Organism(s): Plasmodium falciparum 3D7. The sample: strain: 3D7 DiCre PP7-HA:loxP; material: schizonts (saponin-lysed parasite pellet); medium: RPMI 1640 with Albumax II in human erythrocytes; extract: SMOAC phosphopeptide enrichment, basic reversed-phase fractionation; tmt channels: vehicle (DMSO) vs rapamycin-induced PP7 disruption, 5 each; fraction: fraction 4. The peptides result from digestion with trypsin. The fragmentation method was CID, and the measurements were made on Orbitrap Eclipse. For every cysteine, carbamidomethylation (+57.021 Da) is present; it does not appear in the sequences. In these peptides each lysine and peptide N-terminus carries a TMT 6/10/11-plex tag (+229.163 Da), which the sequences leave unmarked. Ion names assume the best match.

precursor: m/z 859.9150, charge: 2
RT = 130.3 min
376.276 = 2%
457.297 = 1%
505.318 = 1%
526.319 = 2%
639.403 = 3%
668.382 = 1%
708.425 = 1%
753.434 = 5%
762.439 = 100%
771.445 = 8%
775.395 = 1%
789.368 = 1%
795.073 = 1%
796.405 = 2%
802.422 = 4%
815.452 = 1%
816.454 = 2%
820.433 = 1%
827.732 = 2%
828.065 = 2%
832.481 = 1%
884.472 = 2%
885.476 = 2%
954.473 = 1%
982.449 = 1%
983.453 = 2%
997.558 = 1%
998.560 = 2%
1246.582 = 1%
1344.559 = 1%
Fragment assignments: {"376.276": "y1", "505.318": "y2", "668.382": "y3", "815.452": "y4", "982.449": "y5", "457.297": "b2", "884.472": "y5-H3PO4", "997.558": "y6-H3PO4", "526.319": "b3-H3PO4", "639.403": "b4-H3PO4", "885.476": "y5-H3PO4 M+1"}
Candidate peptides: {"INS(+79.97)LS(+79.97)FYEK": 0.90}
Molecular formula: C67[13C]8H119N13[15N]2O26P2
Matched intensity: 11%
Neutral mass: 1717.815 Da
Order not shown by the fragments: I1-N2, S3-L4